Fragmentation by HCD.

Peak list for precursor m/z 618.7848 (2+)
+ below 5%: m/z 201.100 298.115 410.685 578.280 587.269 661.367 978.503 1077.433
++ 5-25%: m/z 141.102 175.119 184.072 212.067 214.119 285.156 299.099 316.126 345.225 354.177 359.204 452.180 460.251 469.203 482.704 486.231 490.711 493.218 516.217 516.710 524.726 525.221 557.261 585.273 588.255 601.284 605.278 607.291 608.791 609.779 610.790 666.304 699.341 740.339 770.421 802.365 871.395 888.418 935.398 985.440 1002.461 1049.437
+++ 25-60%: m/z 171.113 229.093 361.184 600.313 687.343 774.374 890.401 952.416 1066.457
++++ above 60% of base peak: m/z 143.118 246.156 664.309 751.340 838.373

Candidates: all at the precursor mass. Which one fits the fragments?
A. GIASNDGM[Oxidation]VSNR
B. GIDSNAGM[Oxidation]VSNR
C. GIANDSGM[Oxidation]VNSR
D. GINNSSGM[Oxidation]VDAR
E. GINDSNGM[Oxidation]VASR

Option D, GINNSSGM[Oxidation]VDAR.

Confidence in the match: 99%
Fragment assignments: 143.118 a(2); 171.113 b(2); 175.119 y(1); 201.100 NN-CO internal; 229.093 NN internal; 246.156 y(2); 285.156 b(3); 298.115 NNS-H2O internal; 316.126 NNS internal; 361.184 y(3); 410.685 y(8)-H2O²⁺; 460.251 y(4); 469.203 b(5)-NH3; 486.231 b(5); 524.726 y(10)-H2O²⁺; 525.221 y(10)-NH3²⁺; 600.313 y(6)-CH4SO; 607.291 y(5); 609.779 prec-H2O²⁺; 664.309 y(6); 687.343 y(7)-CH4SO; 751.340 y(7); 774.374 y(8)-CH4SO; 838.373 y(8); 888.418 y(9)-CH4SO; 935.398 y(9)-NH3; 952.416 y(9); 1002.461 y(10)-CH4SO; 1049.437 y(10)-NH3; 1066.457 y(10)